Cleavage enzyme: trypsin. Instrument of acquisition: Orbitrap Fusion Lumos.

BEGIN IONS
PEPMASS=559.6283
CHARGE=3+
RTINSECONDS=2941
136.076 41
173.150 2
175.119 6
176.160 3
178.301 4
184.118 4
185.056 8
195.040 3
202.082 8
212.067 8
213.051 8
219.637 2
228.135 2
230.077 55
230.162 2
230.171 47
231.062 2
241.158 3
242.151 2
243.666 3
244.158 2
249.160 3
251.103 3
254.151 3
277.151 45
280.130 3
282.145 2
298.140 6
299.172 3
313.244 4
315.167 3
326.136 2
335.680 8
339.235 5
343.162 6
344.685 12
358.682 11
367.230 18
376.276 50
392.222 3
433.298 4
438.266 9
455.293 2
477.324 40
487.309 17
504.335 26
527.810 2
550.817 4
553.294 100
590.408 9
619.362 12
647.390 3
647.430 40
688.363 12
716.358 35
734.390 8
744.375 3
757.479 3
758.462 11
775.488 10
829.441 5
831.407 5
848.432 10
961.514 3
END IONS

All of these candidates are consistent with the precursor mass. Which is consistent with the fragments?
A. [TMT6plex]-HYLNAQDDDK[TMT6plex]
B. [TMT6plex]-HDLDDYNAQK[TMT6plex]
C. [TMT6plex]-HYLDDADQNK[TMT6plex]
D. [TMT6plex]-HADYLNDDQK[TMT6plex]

The answer is D.

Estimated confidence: very strong, 99%
Explained peaks:
- 136.076: Imm-Y
- 184.118: b1++
- 202.082: ND-CO internal
- 219.637: b2++
- 228.135: LN internal
- 230.077: ND internal
- 230.171: whole tag
- 231.062: DD internal
- 244.158: y2-NH3++
- 277.151: b3++
- 339.235: a1
- 343.162: LND internal
- 358.682: b4++
- 367.230: b1
- 376.276: y1
- 438.266: b2
- 487.309: y2-NH3
- 504.335: y2
- 553.294: b3
- 619.362: y3
- 688.363: a4
- 716.358: b4
- 734.390: y4
- 829.441: b5
- 831.407: y5-NH3
- 848.432: y5
- 961.514: y6